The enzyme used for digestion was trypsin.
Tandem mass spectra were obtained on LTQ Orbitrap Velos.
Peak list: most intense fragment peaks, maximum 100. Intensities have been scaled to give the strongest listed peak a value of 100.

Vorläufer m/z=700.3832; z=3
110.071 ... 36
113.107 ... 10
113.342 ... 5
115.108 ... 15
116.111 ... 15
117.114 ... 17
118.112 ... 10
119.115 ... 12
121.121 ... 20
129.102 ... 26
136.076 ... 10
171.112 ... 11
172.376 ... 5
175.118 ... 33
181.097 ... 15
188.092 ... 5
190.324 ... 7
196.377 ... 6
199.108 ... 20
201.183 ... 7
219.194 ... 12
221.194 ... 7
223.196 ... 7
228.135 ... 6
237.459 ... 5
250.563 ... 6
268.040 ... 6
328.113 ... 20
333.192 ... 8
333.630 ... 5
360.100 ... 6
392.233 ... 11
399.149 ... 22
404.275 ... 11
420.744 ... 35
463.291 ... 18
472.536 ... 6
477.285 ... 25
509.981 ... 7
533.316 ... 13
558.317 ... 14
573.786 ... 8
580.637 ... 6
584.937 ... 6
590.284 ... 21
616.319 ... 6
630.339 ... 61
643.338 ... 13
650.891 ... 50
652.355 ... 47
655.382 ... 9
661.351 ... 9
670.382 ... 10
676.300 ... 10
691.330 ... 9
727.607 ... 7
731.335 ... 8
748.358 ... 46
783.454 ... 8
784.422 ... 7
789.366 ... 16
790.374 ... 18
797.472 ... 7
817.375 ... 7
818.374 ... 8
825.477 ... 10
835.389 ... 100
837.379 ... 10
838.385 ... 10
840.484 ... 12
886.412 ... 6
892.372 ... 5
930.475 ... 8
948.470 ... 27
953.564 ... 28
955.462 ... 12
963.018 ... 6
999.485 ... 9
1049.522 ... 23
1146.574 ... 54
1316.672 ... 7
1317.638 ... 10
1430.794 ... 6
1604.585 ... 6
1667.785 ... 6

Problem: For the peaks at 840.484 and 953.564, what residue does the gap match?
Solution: With a residue mass of 113.084, leucine or isoleucine (L/I) matches the gap of 113.080.

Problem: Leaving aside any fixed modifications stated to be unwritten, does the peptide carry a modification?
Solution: No, none to report.

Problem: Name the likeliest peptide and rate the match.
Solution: KPAVHHIGIPTISGTGAEASR (0.99)

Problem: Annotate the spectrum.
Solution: y9 (835.39), y13²⁺ (630.34), y12 (1146.57), b6-H2O (652.36), y8 (748.36), imm. H (110.07), b8²⁺ (420.74), y1 (175.12), b9 (953.56), y10 (948.47), b9²⁺ (477.29), y11 (1049.52), y6 (590.28), int PT (199.11), int PT-H2O (181.10), b5 (533.32), b8 (840.48), int AV (171.11), b7²⁺ (392.23), b6 (670.38), y7 (691.33), b7 (783.45), y12²⁺ (573.79), y8-NH3 (731.34), y3 (333.19), y10-H2O (930.48), y9-NH3 (818.37), y14 (1316.67), y9-H2O (817.38), b20²⁺ (963.02)

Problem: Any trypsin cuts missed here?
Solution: Zero.